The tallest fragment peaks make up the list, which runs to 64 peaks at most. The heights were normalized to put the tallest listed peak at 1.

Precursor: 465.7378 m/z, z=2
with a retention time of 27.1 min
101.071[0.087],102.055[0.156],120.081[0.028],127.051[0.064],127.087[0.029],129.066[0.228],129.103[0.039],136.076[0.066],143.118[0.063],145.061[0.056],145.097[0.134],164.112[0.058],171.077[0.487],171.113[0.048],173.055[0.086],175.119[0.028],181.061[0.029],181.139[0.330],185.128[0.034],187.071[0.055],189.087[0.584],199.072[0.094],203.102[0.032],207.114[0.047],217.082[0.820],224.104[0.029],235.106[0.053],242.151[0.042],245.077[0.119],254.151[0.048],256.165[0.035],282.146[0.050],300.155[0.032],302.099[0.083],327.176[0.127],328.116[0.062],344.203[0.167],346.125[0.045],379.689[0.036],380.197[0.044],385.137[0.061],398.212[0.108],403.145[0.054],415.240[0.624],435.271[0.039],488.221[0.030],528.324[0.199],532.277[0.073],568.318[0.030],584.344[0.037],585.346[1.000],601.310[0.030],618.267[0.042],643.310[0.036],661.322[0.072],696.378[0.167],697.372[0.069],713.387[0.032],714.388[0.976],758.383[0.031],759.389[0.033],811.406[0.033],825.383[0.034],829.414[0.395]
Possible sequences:
1) TDEGIAYR[Label:13C(6)] (99%)
Modifications: a heavy SILAC label on R8
Formula: C33[13C]6H61N11O15
Theoretical neutral mass: 929.4550 Da
Backbone bonds with an ion: 7 of 7
Protein match: Peroxiredoxin-2 (PRDX2, P32119)
Position in protein: 120-127
Species: Homo sapiens
Observed mass: 929.461 Da
Order not fixed by the main ion series: none
Fragment ions: 102.055 [imm E], 136.076 [imm Y], 143.118 [internal GI-CO], 164.112 [y1-NH3], 171.113 [internal GI], 181.139 [y1], 185.128 [internal IA], 187.071 [internal EG], 189.087 [a2], 199.072 [b2-H2O], 207.114 [internal AY-CO], 217.082 [b2], 235.106 [internal AY], 242.151 [internal GIA], 245.077 [internal DE], 282.146 [internal EGI-H2O], 300.155 [internal EGI], 302.099 [internal DEG], 327.176 [y2-NH3], 328.116 [b3-H2O], 344.203 [y2], 346.125 [b3], 385.137 [b4-H2O], 398.212 [y3-NH3], 403.145 [b4], 415.240 [y3], 528.324 [y4], 568.318 [y5-NH3], 585.346 [y5], 696.378 [y6-H2O], 714.388 [y6], 811.406 [y7-H2O], 829.414 [y7]

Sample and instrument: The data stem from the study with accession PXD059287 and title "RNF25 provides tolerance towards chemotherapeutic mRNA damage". Organism(s): Homo sapiens. Sample details: strain: HAP1; material: cells; dose: 5 µM; time: 4 hours; extract: diGly (ubiquitin remnant) peptide enrichment. The proteins had been digested by trypsin. These are HCD spectra acquired on Q Exactive Plus.